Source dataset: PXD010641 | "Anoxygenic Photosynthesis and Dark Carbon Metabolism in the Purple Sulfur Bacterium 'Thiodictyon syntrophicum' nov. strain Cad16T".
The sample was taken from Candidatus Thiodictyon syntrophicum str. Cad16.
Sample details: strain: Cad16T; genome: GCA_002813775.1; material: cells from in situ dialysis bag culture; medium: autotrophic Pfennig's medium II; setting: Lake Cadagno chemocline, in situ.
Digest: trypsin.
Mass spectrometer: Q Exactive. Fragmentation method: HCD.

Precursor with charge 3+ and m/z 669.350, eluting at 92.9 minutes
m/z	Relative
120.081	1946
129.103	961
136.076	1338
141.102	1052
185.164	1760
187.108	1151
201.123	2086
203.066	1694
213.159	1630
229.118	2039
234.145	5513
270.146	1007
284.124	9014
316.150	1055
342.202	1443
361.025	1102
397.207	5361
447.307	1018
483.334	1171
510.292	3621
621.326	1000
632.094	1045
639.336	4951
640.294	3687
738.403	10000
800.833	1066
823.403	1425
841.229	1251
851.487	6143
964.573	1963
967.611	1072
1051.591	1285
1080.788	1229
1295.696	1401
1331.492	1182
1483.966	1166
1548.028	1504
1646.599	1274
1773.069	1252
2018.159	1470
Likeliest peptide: SDLPADINESLIVELYSK, probability 0.99
Monoisotopic mass: 2005.0256 Da
Backbone bonds with an ion: 9 of 17
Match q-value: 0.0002
Protein: Small ribosomal subunit protein uS4 (rpsD, A0A2K8UDT6)
Position in protein: 189-206
Organism: Candidatus Thiodictyon
Measured neutral mass: 2005.028 Da
Order not shown by the fragments: S1-D2, P4-S10, S17-K18
Peak labels: 129.10: y1-H2O | 136.08: immonium Y | 185.16: IV-CO internal | 201.12: SL internal | 203.07: b2 | 213.16: IV internal | 229.12: DL internal | 234.15: y2 | 284.12: PAD internal | 316.15: b3 | 342.20: IVE internal | 397.21: y3 | 510.29: y4 | 621.33: y5-H2O | 639.34: y5 | 640.29: PADINE internal | 738.40: y6 | 851.49: y7 | 964.57: y8